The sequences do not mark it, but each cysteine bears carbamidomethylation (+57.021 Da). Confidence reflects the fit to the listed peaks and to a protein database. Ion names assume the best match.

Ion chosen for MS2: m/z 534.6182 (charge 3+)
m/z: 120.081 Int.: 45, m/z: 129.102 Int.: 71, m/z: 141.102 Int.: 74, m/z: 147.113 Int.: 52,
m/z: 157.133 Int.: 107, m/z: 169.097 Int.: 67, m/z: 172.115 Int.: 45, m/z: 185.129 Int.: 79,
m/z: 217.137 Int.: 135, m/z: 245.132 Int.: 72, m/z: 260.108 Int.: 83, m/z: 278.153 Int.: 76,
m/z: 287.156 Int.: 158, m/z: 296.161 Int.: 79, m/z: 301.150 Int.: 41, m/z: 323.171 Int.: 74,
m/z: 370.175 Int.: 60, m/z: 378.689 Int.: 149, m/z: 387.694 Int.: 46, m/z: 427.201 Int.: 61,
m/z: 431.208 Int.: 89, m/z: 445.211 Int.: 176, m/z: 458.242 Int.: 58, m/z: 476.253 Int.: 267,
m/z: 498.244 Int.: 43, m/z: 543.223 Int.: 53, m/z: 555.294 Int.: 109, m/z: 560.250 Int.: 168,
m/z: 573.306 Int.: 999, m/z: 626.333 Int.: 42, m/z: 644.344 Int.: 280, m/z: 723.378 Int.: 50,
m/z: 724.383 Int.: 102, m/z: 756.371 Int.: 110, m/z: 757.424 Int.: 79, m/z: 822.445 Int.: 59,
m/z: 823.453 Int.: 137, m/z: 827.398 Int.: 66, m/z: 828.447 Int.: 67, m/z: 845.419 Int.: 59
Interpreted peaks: 147.11 y1; 278.15 y2; 476.25 y4; 573.31 y5; 287.16 y5 2+; 644.34 y6; 757.42 y7; 260.11 b2; 431.21 b3; 560.25 b4; 387.69 b6 2+; 845.42 b7; 129.10 y1-H2O; 458.24 y4-H2O; 555.29 y5-H2O; 626.33 y6-H2O; 543.22 b4-NH3; 756.37 b6-H2O; 378.69 b6-H2O 2+; 141.10 int(AP-CO); 157.13 int(AL-CO); 169.10 int(AP); 185.13 int(AL); 296.16 int(PPT); 301.15 int(K(carb)E); 427.20 int(PPTM)
Best candidate: MQK(carb)EITALAPPTMK (prob. 85%) / (carb)-MQKEITALAPPTMK (prob. 5%)
Modifications: carbamylation on K3
Chemical formula: C69H120N18O21S2
Calculated mass: 1600.8317 Da
Explained intensity: 75%
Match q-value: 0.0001
Neutral mass: 1600.833 Da
Order not shown by the fragments: M1-Q2, I5-T6, P11-T12

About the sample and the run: Species sampled: Dreissena polymorpha. Proteogenomic study of zebra mussel hemolymph combining RNA-seq-derived protein databases with shotgun proteomics to discover immune proteins in hemocytes and plasma. Four hemolymph-derived protein samples were analysed. The protease used was trypsin. MS used: Q Exactive.